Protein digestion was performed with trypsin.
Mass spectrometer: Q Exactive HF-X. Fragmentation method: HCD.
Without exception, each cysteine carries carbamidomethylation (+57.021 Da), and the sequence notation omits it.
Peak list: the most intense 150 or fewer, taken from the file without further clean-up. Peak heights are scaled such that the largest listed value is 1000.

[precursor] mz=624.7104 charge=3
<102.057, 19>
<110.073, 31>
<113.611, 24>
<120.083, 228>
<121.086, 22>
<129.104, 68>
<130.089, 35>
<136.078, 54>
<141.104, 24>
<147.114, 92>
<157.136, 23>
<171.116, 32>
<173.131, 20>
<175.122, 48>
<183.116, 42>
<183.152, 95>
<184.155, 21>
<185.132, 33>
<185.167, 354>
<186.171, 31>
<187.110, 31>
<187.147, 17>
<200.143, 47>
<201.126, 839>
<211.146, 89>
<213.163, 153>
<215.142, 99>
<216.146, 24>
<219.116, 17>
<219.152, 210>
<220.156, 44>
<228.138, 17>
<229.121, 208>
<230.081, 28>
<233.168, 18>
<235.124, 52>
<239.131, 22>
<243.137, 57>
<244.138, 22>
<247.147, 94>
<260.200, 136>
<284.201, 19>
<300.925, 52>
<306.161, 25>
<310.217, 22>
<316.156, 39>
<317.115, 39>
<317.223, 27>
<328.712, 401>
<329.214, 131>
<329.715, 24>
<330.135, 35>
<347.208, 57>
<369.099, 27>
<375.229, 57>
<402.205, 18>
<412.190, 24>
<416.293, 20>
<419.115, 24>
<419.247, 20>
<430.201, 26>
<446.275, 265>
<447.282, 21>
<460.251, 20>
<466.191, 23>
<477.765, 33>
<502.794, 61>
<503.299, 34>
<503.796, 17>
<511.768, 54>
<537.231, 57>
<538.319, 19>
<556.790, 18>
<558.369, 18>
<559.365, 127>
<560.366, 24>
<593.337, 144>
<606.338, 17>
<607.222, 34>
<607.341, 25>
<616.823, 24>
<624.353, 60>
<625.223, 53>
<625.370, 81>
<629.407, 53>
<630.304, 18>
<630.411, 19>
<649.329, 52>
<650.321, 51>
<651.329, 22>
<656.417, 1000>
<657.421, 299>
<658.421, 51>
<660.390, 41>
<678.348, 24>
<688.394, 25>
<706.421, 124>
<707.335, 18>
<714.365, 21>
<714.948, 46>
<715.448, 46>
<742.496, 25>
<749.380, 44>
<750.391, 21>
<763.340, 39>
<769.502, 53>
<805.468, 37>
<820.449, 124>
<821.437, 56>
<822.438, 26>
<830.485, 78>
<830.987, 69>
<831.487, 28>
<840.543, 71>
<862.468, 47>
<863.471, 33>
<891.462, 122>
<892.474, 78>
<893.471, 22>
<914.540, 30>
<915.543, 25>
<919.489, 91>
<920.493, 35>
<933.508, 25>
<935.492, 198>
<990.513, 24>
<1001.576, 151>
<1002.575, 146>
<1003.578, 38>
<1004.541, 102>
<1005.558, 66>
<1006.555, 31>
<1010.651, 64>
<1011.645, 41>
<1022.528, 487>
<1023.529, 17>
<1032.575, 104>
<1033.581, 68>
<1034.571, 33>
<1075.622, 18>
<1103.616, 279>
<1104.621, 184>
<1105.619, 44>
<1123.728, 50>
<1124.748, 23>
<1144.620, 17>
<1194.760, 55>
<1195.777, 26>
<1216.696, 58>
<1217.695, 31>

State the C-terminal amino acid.
Arginine, R.

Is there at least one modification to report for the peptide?
No, nothing to report.

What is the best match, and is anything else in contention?
VIACPHALGLAIPLVTAR - 99%

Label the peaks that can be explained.
imm H = 110.073; int(IA-CO) = 157.136; int(LG) = 171.116; int(VT-CO) = 173.131; y_1+ = 175.122; int(VT-H2O) = 183.116; int(IP-CO) = 183.152; int(IP-CO) isotope = 184.155; int(IA) = 185.132; a_2+ = 185.167; a_2+ isotope = 186.171; int(VT) = 201.126; int(IP) = 211.146; b_2+ = 213.163; b_3+ = 284.201; int(PHA) = 306.161; int(PLV) = 310.217; y_6++ = 328.712; y_6++ isotope = 329.214; y_6++ 2nd isotope = 329.715; y_3+ = 347.208; int(PHAL) = 419.247; y_4+ = 446.275; y_4+ isotope = 447.282; b_9++ = 460.251; int(ACPH) = 466.191; y_5+ = 559.365; y_5+ isotope = 560.366; y_6+ = 656.417; y_6+ isotope = 657.421; y_6+ 2nd isotope = 658.421; b_6+ = 678.348; y_14-NH3++ = 706.421; y_14++ = 714.948; y_14++ isotope = 715.448; b_7+ = 749.380; y_7+ = 769.502; y_16++ = 830.485; y_16++ isotope = 830.987; y_16++ 2nd isotope = 831.487; y_8+ = 840.543; b_8+ = 862.468; b_8+ isotope = 863.471; b_9+ = 919.489; b_9+ isotope = 920.493; y_10+ = 1010.651; y_10+ isotope = 1011.645; b_10+ = 1032.575; b_10+ isotope = 1033.581; a_11+ = 1075.622; b_11+ = 1103.616; b_11+ isotope = 1104.621; b_11+ 2nd isotope = 1105.619; y_11+ = 1123.728; y_12+ = 1194.760; b_12+ = 1216.696; b_12+ isotope = 1217.695

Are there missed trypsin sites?
No, none.

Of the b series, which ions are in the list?
b2, b3, b6, b7, b8, b9, b10, b11 and b12.